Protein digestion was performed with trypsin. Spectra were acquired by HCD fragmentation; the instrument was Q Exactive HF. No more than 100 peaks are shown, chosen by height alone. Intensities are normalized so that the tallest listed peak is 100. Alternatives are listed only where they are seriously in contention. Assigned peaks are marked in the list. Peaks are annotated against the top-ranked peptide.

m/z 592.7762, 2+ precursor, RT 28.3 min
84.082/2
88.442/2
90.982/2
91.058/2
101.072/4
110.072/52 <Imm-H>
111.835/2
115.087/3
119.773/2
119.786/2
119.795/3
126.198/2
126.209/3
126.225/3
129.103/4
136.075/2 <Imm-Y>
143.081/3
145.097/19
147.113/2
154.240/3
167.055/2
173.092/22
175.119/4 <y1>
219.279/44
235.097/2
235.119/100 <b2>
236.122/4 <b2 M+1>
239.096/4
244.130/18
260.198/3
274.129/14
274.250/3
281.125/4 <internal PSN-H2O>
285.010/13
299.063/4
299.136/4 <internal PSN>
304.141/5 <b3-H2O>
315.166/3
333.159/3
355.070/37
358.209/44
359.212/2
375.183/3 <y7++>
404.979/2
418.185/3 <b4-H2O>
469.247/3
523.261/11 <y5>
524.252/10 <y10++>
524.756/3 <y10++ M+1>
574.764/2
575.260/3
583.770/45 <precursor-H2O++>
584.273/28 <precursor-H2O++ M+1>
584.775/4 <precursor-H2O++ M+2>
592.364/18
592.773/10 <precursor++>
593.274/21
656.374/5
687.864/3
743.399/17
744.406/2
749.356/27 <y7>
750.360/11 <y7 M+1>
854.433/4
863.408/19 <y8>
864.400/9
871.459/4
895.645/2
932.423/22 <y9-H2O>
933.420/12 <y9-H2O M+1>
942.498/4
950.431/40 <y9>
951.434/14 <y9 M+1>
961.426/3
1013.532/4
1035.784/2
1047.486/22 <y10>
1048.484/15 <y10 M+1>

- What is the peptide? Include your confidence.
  {"HPSNPEGYAGR": "confident"}

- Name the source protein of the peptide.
  1,4-alpha-glucan branching enzyme (AGBE-RA, U3NIM6), residues 693 to 703 (not unique: other genes encoding it, 2).

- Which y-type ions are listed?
  y1, y5, y7, y8, y9 and y10.

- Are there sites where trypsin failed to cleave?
  None.